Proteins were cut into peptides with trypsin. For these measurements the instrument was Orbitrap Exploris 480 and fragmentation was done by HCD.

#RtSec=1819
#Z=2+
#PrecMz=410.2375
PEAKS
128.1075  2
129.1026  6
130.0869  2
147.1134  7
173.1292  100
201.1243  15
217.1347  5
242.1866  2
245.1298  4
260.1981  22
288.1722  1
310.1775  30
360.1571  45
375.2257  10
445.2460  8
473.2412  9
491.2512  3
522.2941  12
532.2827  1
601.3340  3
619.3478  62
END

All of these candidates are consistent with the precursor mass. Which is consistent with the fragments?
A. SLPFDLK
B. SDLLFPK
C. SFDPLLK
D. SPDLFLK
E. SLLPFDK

A, sequence SLPFDLK. How many b and y ions match? 8 for A, 1 for B, 2 for C, 2 for D and 4 for E.

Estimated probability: 0.99
Fragment matches: y(1)-H2O = 129.1026; y(1)-NH3 = 130.0869; y(1) = 147.1134; a(2) = 173.1292; b(2) = 201.1243; internal-PF-CO = 217.1347; y(2)-H2O = 242.1866; internal-PF = 245.1298; y(2) = 260.1981; y(5)++ = 310.1775; internal-PFD = 360.1571; y(3) = 375.2257; b(4) = 445.2460; internal-LPFD = 473.2412; y(4) = 522.2941; y(5)-H2O = 601.3340; y(5) = 619.3478